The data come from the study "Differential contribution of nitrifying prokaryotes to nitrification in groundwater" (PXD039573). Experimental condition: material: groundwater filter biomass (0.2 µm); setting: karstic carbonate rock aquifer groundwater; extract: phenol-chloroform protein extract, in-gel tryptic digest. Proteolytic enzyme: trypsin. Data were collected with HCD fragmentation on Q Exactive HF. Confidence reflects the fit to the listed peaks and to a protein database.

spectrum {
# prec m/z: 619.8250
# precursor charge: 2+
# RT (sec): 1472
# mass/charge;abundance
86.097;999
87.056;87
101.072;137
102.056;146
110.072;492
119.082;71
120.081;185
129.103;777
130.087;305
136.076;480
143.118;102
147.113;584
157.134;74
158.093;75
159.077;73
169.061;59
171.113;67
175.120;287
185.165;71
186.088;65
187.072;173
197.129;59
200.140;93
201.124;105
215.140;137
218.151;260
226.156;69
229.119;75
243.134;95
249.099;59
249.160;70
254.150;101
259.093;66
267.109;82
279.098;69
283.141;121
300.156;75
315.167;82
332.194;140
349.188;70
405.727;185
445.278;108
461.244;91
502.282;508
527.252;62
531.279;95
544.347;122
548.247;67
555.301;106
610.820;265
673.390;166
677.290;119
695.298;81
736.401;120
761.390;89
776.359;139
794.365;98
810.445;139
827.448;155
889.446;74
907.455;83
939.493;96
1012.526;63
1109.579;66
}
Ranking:
- EGIEHEVLNAK, probability 0.99
Mods: none | Formula: C53H87N15O19 | Precursor mass error: +4.2 ppm | Share of listed intensity explained: 70% | Cleavages seen: 10 of 10 | Neutral mass: 1237.635 Da | Residues the ladder does not order: none
Ions assigned: L/I immonium 86.10; N immonium 87.06; a1 102.06; H immonium 110.07; y1-H2O 129.10; y1-NH3 130.09; internal GI-CO 143.12; y1 147.11; internal NA-CO 158.09; a2 159.08; b2-H2O 169.06; internal GI 171.11; internal NA 186.09; b2 187.07; y2-H2O 200.14; y2-NH3 201.12; internal IE-CO 215.14; y2 218.15; internal EV 229.12; internal IE 243.13; internal EH-H2O 249.10; internal EH 267.11; b3 300.16; y3-NH3 315.17; y3 332.19; y7^2 405.73; y4 445.28; y8-H2O^2 461.24; y5 544.35; b5-H2O 548.25; y10^2 555.30; precursor-H2O^2 610.82; y6 673.39; b6-H2O 677.29; b6 695.30; b7-H2O 776.36; b7 794.37; y7 810.45; b8-H2O 889.45; b8 907.46; y8 939.49